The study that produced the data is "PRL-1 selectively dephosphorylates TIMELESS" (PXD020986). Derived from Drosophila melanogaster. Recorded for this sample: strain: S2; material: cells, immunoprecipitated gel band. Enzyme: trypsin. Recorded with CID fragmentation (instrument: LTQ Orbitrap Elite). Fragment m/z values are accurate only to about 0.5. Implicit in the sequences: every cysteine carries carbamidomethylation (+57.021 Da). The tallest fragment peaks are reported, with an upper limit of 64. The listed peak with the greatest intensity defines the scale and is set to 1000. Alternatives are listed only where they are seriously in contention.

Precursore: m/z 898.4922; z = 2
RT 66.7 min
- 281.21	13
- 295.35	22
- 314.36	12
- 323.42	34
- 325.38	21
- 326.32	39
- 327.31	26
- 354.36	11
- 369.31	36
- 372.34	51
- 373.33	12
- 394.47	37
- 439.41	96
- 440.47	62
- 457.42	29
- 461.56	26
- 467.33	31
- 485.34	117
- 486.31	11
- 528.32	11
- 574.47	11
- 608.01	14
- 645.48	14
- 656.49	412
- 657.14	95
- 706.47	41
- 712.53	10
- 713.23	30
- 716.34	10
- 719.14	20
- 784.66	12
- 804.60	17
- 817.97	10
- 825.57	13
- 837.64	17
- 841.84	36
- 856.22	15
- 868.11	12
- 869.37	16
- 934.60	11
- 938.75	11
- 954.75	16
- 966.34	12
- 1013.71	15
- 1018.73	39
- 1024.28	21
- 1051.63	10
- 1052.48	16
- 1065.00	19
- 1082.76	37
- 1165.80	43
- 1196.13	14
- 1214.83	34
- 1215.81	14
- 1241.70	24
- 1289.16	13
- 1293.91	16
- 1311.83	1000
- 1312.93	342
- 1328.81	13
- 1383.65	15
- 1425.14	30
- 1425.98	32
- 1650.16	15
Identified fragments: [(1311.83, "y12"), (656.49, "y12++"), (1312.93, "y12 M+1"), (485.34, "b6"), (372.34, "b5"), (1018.73, "y9"), (1214.83, "y11"), (1425.98, "y13 M+1"), (467.33, "b6-H2O"), (1425.14, "y13"), (713.23, "y13++"), (457.42, "a6"), (804.60, "y7"), (1215.81, "y11 M+1"), (373.33, "b5 M+1"), (574.47, "y5"), (486.31, "b6 M+1")]
Possible peptides:
  [+27.9949]-GGSAAIPPVTLTESLLNK, probability 0.20
  GGS[+27.9949]AAIPPVTLTESLLNK, probability 0.15
Positional isomers that this scan does not fully resolve.
Precursor neutral mass: 1794.970 Da